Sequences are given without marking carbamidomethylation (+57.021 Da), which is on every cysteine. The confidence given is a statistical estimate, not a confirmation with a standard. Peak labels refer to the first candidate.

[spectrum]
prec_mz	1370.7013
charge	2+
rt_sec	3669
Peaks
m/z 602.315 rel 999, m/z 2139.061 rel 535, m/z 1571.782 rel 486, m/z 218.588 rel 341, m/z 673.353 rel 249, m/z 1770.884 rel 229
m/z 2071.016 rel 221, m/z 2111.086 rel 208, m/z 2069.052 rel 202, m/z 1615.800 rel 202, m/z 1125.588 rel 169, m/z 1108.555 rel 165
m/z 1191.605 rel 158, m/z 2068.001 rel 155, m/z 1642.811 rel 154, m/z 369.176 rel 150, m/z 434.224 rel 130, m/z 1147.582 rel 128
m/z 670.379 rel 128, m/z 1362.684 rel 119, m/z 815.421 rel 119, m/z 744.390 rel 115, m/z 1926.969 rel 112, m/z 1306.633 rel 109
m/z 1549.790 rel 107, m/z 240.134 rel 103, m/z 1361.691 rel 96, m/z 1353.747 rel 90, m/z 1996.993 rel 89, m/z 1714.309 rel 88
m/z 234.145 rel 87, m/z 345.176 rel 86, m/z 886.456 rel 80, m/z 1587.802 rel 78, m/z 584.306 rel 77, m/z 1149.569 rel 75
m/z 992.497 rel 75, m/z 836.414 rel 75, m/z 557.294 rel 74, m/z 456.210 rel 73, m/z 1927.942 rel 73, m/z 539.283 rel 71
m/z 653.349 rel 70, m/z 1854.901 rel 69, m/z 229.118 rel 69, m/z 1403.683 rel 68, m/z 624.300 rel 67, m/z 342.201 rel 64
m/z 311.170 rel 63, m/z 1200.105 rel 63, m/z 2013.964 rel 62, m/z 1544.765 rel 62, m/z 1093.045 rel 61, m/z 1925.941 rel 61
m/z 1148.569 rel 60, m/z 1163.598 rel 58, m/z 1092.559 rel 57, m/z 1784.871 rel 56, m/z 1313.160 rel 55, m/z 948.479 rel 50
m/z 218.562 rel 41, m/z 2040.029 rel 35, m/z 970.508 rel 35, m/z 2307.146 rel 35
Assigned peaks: none made
Top candidate: unknown

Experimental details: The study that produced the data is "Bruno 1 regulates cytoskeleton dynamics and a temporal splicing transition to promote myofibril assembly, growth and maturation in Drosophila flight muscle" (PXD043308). The sample analysed here came from Drosophila melanogaster. Recorded for this sample: material: flight muscle. For digestion, trypsin was used. The mass spectrometer used was Q Exactive HF, with HCD as the fragmentation method.